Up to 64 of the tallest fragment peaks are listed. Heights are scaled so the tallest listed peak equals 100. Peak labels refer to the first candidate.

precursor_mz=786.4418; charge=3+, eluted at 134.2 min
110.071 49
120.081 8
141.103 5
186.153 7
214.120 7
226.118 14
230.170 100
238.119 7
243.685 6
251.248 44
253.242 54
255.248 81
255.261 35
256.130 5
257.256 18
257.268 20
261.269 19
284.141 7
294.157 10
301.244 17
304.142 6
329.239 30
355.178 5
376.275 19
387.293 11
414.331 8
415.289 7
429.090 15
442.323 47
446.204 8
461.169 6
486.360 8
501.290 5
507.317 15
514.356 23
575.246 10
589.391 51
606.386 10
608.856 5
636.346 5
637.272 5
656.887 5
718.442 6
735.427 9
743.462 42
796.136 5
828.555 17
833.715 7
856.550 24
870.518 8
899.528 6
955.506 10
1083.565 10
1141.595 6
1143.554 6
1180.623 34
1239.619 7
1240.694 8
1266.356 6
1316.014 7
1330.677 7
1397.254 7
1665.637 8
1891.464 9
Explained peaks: whole tag at 230.170; b3 at 589.391; imm(H) at 110.071; b2 at 442.323; b5 at 743.462; y7 at 1180.623; b1 at 329.239; b6 at 856.550; y1 at 376.275; a6 at 828.555; a1 at 301.244; y2 at 507.317; y3 at 606.386; y5 at 955.506; y6 at 1083.565; internal-PQYE[+57.0215] at 575.246; imm(F) at 120.081; a2 at 414.331
ID: [+229.1629]-VIFPGLPSHPQYE[+57.0215]VMK[+229.1629] 45%
Measured neutral mass: 2356.304 Da

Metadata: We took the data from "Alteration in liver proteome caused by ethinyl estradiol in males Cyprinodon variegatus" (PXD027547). Sample source (organism): Cyprinodon variegatus. Experimental condition: run type: fraction series; material: liver; sex: male; TMT mix: 5 ethinyl estradiol 100 ng/L pools and 5 solvent control (DMSO) pools; time: 7 days exposure. The digest was prepared with trypsin. Run on LTQ Orbitrap Elite.